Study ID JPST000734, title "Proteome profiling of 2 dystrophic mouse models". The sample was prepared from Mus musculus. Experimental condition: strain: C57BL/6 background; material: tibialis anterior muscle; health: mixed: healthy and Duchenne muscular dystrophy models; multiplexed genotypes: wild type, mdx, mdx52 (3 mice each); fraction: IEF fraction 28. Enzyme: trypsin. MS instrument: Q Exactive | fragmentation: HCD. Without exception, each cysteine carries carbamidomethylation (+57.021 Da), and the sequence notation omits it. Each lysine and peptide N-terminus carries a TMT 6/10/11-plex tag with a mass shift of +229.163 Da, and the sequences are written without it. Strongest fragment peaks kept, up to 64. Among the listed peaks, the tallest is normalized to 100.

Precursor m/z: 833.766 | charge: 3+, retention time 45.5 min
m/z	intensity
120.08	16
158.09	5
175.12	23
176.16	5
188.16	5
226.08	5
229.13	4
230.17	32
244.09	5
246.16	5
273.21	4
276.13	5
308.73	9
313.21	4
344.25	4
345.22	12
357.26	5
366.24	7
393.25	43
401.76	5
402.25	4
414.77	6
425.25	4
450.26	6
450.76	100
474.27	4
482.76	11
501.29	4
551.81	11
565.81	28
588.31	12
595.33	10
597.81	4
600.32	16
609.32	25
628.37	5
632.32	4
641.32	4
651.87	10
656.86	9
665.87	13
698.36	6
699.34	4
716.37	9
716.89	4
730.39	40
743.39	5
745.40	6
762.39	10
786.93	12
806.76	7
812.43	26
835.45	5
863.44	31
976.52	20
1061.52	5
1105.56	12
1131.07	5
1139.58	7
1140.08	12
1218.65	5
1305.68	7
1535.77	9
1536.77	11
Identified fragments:
- 175.12: y1 +R
- 246.16: y2 +A
- 345.22: y3 +V
- 474.27: y4 +E
- 588.31: y5 +N
- 716.37: y6 +Q
- 863.44: y7 +F
- 976.52: y8 +I
- 1105.56: y9 +E
- 1218.65: y10 +L
- 1305.68: y11 +S
- 1535.77: y13 +TE
- 425.25: b3(2+) +M(ox)KD
- 482.76: b4(2+) +D
- 597.81: b6(2+) +TE
- 641.32: b7(2+) +S
- 762.39: b9(2+) +LE
- 158.09: y1-NH3
- 229.13: y2-NH3
- 698.36: y6-H2O
- 699.34: y6-NH3
- 632.32: b7-H2O(2+)
- 812.43: p-CH4SO(3+)
- 120.08: immonium F
- 230.17: tag ion
- 1536.77: y13 13C
Possible sequences:
- M(ox)KDDTESLEIFQNEVAR [0.99]
PTMs: oxidation on M1 | Calculated monoisotopic mass: 2498.2728 Da | Bond coverage: 13 of 16 | Source protein: Endoplasmic reticulum resident protein 44 (Erp44, Q9D1Q6) | Position in protein: 269-285 | Species: Mus musculus | Neutral mass: 2498.276 Da